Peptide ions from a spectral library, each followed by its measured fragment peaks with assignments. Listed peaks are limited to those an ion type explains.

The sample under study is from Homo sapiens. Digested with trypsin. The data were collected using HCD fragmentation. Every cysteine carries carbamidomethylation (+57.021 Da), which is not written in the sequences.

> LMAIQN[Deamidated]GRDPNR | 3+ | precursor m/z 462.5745
m/z 157.135 (I 5) AI-CO internal
m/z 175.121 (I 8) y1+
m/z 185.130 (I 2) AI internal
m/z 203.087 (I 3) MA internal
m/z 217.139 (I 39) a2+
m/z 245.134 (I 13) b2+
m/z 316.172 (I 4) b3+
m/z 329.159 (I 4) N[Deamidated]GR internal
m/z 357.689 (I 27) y6++
m/z 368.208 (I 3) y3-H2O+
m/z 369.191 (I 4) y3-NH3+
m/z 386.218 (I 70) y3+
m/z 406.199 (I 2) y7-H2O++
m/z 415.204 (I 10) y7++
m/z 470.720 (I 4) y8-NH3++
m/z 479.233 (I 9) y8++
m/z 535.775 (I 14) y9++
m/z 562.779 (I 4) y10-NH3++
m/z 571.295 (I 100) y10++
m/z 636.815 (I 32) y11++
m/z 811.388 (I 2) y7-H2O+
m/z 812.373 (I 4) y7-NH3+
m/z 940.439 (I 2) y8-NH3+
Conf.: 99%